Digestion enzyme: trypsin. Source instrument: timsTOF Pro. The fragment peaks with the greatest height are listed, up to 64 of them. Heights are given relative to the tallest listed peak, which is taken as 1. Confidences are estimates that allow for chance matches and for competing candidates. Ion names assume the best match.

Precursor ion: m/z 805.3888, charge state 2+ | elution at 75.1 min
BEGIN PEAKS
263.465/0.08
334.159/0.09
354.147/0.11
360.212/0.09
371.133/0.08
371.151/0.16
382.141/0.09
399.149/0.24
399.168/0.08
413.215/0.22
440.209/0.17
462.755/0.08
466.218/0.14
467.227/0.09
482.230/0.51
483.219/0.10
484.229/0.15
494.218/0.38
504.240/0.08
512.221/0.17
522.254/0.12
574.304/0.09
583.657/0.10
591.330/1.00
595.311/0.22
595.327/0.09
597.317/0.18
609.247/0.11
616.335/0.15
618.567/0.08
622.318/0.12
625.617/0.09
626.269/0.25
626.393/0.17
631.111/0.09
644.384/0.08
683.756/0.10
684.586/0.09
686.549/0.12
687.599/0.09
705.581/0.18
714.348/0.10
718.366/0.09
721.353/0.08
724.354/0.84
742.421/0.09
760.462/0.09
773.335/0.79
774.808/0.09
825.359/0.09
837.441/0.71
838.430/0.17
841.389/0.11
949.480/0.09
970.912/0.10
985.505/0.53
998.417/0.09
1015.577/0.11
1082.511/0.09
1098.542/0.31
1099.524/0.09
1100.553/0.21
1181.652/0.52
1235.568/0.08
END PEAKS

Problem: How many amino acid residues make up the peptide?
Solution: The peptide is 14 residues long.

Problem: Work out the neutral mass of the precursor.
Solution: 1608.763 Da = 2 × (m/z − 1.00728).

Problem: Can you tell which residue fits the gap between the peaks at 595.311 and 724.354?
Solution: The residue mass of glutamate (E) is 129.043, which matches the gap of 129.043.

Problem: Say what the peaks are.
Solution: 371.151 a4+, 399.149 b4+, 482.230 y4+, 494.218 b5-H2O+, 504.240 internal-NFLE, 512.221 b5+, 595.311 y5+, 597.317 y10-H2O++, 609.247 b6-NH3+, 626.269 b6+, 721.353 y12++, 724.354 y6+, 773.335 b7+, 837.441 y7+, 1098.542 y9+

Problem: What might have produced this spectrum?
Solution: [Gln->pyro-Glu]-QGETLNFLEIGYSR (0.99)

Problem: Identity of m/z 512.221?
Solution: The peak at m/z 512.221 is the ion b5+, which here means the first 5 residues (QGETL), charge 1+.